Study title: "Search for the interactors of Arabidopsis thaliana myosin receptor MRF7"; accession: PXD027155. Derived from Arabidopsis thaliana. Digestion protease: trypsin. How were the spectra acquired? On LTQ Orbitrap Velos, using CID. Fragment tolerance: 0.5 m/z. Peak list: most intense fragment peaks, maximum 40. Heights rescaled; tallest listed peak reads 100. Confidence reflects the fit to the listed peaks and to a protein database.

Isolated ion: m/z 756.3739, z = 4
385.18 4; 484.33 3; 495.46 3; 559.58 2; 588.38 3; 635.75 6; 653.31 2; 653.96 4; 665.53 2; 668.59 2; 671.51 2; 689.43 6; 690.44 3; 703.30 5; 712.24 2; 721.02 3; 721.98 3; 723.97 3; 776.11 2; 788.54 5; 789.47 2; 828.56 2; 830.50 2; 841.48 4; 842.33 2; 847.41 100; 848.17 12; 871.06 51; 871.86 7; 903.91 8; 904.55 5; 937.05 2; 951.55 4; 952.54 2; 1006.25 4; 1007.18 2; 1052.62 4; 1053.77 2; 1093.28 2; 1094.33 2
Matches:
* VDVVAPEQC[+71.0371]PEEGRLPDAGPPSPADHLR, 35%
* something unlisted, 65%
Measured neutral mass: 3021.466 Da
Peak identities: 484.33 b5+, 495.46 y9++, 721.98 y14++, 847.41 b15++ or y23+++, 871.06 y24+++, 903.91 y25+++, 1006.25 y19++, 1093.28 y20++